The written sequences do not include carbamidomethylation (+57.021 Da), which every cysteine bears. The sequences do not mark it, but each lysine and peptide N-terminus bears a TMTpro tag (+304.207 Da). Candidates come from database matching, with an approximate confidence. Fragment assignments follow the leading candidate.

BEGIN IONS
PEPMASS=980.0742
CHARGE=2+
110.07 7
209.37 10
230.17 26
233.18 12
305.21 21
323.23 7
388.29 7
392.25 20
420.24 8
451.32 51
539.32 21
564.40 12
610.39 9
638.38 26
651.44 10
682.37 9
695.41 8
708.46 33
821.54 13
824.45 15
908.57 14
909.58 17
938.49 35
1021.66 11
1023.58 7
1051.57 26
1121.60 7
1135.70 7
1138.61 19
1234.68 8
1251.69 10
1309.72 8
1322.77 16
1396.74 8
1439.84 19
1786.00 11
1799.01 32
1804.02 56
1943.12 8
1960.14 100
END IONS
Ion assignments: 451.32 -> y1+; 564.40 -> y2+; 651.44 -> y3+; 708.46 -> y4+; 821.54 -> y5+; 908.57 -> y6+; 1021.66 -> y7+; 1135.70 -> y8+; 392.25 -> b1+; 539.32 -> b2+; 638.38 -> b3+; 695.41 -> b4+; 824.45 -> b5+; 938.49 -> b6+; 1051.57 -> b7+; 1138.61 -> b8+; 1251.69 -> b9+; 610.39 -> a3+; 1023.58 -> a7+; 305.21 -> tag ion
Proposed peptides:
1. SFVGENISLGSIK (prob. 99%)
Modified residues: only the fixed ones
Theoretical neutral mass: 1958.1334 Da
Mass error: +0.2 ppm
Matched intensity: 49%
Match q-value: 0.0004
Source protein: Junctional protein associated with coronary artery disease isoform X1 (JCAD, A0A9F5IUJ3)
Precursor neutral mass: 1958.134 Da
Residues the ladder does not order: none

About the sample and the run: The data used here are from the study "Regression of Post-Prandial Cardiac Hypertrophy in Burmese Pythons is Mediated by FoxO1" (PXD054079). Biological source: Python bivittatus. Conditions of this sample: material: heart ventricle tissue; mixed: pooled feeding timepoints (TMT multiplex). For digestion, trypsin was used. The peptides were measured on Q Exactive HF-X. Processing: isotope clusters collapsed and converted to charge 1; other peaks left as measured.